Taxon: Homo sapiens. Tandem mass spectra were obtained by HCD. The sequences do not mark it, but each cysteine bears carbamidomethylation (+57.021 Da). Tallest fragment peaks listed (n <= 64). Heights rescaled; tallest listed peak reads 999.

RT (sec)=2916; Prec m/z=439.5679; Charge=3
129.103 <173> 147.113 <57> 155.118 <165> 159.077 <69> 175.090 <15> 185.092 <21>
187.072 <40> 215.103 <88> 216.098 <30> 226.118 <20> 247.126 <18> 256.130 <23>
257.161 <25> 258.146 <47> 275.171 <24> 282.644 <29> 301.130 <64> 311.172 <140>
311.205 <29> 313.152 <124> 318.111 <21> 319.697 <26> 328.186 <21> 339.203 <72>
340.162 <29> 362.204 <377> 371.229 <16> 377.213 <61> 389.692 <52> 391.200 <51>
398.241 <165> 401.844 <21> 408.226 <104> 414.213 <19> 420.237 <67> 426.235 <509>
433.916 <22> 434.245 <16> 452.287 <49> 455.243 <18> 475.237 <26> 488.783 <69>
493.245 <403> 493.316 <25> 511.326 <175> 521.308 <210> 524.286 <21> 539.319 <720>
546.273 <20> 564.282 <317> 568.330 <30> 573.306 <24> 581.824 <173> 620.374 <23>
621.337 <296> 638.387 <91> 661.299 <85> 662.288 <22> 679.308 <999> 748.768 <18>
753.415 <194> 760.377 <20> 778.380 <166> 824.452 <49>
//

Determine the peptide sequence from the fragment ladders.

Since the precursor at m/z 439.5679 has charge 3+, its neutral mass is 1315.682 Da.

y-ion ladder, read starting at the C-terminus, from H2O plus a proton (19.018):
y1 147.113: +128.095 = K
y2 275.171: +128.058 = Q
y3 362.204: +87.033 = S
y4 493.245: +131.041 = M
y5 564.282: +71.037 = A
y6 679.308: +115.026 = D
y7 778.380: +99.072 = V
From: last y ion; to: whole peptide (MH+); difference: 538.31 = residues not identified by this step

b-ion ladder, read starting at the N-terminus, from a single proton (1.007):
b2 185.092: +184.085 = perhaps P + S (order unknown)
b3 256.130: +71.038 = A
b4 313.152: +57.022 = G
b5 426.235: +113.083 = L/I
b6 539.319: +113.084 = L/I
b7 638.387: +99.068 = V
b8 753.415: +115.028 = D
b9 824.452: +71.037 = A

What the steps support is [184.085 Da]AGLLVDAMSQK; they leave the rest open. L stands for leucine or isoleucine, which have the same mass.

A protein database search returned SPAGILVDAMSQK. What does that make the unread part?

SP accounts for the 184.085 gap (calc. 184.085).
Its calculated mass is 1315.681 Da, and the precursor gives 1315.682.

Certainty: 99%
Peak assignments: {"y1-18": 129.103, "y1": 147.113, "DA-28 internal": 159.077, "b2": 185.092, "DA internal": 187.072, "VD internal": 215.103, "SQ internal": 216.098, "PAG internal": 226.118, "y4(2+)": 247.126, "b3": 256.130, "y2-18": 257.161, "y2-17": 258.146, "y2": 275.171, "y5(2+)": 282.644, "b4": 313.152, "DAM internal": 318.111, "LVD internal": 328.186, "PAGI internal": 339.203, "y3": 362.204, "y7(2+)": 389.692, "a5": 398.241, "b5-18": 408.226, "b5": 426.235, "PAGIL internal": 452.287, "y4-18": 475.237, "y4": 493.245, "a6": 511.326, "b6-18": 521.308, "b6": 539.319, "y5-18": 546.273, "y5": 564.282, "b7-18": 620.374, "b7": 638.387, "y6-18": 661.299, "y6-17": 662.288, "y6": 679.308, "b8": 753.415, "y7": 778.380, "b9": 824.452}